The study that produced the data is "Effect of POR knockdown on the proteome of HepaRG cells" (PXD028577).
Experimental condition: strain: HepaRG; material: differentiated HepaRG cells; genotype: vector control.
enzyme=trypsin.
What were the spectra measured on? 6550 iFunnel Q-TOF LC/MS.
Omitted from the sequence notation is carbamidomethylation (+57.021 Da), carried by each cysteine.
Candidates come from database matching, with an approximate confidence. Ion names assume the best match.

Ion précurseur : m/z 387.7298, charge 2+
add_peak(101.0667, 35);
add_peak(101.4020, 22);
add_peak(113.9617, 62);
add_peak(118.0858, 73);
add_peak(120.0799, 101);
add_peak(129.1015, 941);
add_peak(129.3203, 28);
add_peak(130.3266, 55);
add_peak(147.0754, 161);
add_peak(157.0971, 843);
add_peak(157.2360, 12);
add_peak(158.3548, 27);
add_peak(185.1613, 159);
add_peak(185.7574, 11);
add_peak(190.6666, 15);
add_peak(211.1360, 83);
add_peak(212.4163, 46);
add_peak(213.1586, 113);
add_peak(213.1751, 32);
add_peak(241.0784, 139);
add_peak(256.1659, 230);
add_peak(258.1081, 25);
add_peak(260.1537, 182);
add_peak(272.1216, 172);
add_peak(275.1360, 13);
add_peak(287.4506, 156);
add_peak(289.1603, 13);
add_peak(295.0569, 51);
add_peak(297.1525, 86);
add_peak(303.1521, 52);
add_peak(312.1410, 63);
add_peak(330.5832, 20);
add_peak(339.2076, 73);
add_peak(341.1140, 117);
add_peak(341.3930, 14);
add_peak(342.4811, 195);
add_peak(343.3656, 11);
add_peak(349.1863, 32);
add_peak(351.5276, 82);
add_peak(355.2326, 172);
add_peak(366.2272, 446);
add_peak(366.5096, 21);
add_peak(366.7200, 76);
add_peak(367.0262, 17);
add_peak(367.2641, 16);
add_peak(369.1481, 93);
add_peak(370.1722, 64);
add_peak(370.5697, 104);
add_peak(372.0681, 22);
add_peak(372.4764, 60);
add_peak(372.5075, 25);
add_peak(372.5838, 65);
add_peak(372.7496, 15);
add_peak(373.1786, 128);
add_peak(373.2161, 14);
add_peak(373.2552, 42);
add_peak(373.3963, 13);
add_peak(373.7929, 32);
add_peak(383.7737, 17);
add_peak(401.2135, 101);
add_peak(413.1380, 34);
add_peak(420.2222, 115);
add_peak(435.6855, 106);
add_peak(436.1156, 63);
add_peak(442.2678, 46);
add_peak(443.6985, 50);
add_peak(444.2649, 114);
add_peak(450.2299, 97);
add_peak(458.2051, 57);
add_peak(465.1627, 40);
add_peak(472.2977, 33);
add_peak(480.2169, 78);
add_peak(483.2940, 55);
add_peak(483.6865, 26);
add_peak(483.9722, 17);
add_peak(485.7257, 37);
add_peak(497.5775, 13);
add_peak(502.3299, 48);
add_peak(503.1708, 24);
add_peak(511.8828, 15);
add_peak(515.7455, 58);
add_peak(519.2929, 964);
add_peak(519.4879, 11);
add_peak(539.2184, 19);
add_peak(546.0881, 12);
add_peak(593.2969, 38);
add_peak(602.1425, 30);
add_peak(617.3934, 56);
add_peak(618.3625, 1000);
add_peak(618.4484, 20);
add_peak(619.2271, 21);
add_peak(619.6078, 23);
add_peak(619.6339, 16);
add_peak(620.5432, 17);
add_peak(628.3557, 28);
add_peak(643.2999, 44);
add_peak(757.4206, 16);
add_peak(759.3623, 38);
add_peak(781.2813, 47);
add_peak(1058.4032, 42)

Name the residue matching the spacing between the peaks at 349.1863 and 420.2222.
The step is 71.0359; alanine (A) has residue mass 71.0371 and matches it.

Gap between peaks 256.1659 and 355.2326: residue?
Observed 99.0667, residue mass 99.0684, matched to valine (V).

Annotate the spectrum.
{"y3": 349.1863, "y4": 420.2222, "y5": 519.2929, "y5++": 260.1537, "y6": 618.3625, "b1": 157.0971, "b2": 256.1659, "b3": 355.2326, "b6": 628.3557, "a1": 129.1015}

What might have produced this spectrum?
1. [Carbamyl]-IVVAMAK [probable]